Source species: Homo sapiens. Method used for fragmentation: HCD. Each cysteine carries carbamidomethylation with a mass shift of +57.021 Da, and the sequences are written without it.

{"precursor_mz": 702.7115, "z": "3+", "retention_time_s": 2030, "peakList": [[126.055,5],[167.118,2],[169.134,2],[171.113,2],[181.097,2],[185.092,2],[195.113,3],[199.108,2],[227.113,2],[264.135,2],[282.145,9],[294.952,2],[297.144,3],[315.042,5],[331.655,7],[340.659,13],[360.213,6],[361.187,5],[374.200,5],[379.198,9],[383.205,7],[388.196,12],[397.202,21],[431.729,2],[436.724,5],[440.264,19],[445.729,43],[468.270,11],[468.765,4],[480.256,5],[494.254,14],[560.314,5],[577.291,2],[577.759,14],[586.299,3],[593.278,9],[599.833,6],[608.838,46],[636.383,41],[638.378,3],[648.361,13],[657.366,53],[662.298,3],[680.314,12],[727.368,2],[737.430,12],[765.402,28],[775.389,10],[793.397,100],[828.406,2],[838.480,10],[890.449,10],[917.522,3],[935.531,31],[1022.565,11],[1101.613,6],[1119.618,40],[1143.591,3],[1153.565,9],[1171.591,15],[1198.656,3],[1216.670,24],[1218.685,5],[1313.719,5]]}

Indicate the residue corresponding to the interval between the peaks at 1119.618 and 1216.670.
The distance between the peaks is 97.052, which fits the residue mass of proline (P), 97.053.

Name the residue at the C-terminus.
Arginine (R).

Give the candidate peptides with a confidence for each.
SRPHDSLPPPSPTTPVPAPR
P(correct): 99%

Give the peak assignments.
{"167.118": "internal PP-CO", "171.113": "internal PT-CO", "181.097": "internal PT-H2O", "185.092": "internal PS", "195.113": "internal PP", "199.108": "internal PT", "227.113": "b2-NH3", "264.135": "internal PPS-H2O", "282.145": "internal PPS", "297.144": "b5++", "331.655": "b6-H2O++", "340.659": "b6++", "360.213": "y7-H2O++", "379.198": "internal PPPS", "388.196": "b7-H2O++", "397.202": "b7++", "436.724": "b8-H2O++", "440.264": "y4", "445.729": "b8++", "468.270": "y9++", "494.254": "b9++", "560.314": "y11++", "577.291": "b11-H2O++", "586.299": "b11++", "593.278": "b5", "599.833": "y12-H2O++", "608.838": "y12++", "636.383": "y6", "648.361": "y13-H2O++", "657.366": "y13++", "662.298": "b6-H2O", "680.314": "b6", "737.430": "y7", "765.402": "a7", "775.389": "b7-H2O", "793.397": "b7", "838.480": "y8", "890.449": "b8", "917.522": "y9-H2O", "935.531": "y9", "1022.565": "y10", "1101.613": "y11-H2O", "1119.618": "y11", "1143.591": "a11", "1171.591": "b11", "1198.656": "y12-H2O", "1216.670": "y12", "1313.719": "y13"}

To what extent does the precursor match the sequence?
Error in ppm: +5.2 (calculated m/z 702.7079).

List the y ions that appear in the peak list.
y4, y6, y7, y8, y9, y10, y11, y12 and y13.